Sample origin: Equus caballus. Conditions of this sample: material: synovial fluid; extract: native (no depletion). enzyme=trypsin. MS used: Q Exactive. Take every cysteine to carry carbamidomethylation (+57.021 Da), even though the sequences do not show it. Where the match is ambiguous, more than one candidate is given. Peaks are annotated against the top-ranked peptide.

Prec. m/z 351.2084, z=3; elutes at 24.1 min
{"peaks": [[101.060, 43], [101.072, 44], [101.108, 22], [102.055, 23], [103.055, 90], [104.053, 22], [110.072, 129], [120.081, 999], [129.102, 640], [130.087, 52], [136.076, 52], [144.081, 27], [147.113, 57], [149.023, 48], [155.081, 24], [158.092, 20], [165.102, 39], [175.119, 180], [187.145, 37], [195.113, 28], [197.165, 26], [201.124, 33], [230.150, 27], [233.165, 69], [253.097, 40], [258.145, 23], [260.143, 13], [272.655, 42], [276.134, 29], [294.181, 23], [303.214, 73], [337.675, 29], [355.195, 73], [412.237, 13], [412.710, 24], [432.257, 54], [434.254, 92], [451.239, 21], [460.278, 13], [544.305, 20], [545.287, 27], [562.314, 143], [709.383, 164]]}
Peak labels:
y(1) +R: 175.119
y(2) +K: 303.214
y(3) +M: 434.254
y(4) +Q: 562.314
y(5) +F: 709.383
y(5)^2: 355.195
b(2) +TK: 230.150
y(1)-NH3: 158.092
y(4)-H2O: 544.305
y(4)-NH3: 545.287
internal-MK: 260.143
internal-FQ: 276.134
Q immonium: 101.072
K immonium: 101.108
M immonium: 104.053
F immonium: 120.081
ID: TKIFQMKR
Probability: 99%
Not ruled out: none
PTMs: none | Monoisotopic mass: 1050.6008 Da | Share of listed intensity explained: 53% | Backbone bonds with an ion: 6 of 7 | Source protein: Alpha-2-macroglobulin (A2M, F6RI47) | Position in protein: 306-313 | Species: Equus caballus | Precursor neutral mass: 1050.603 Da | Order not fixed by the main ion series: T1-K2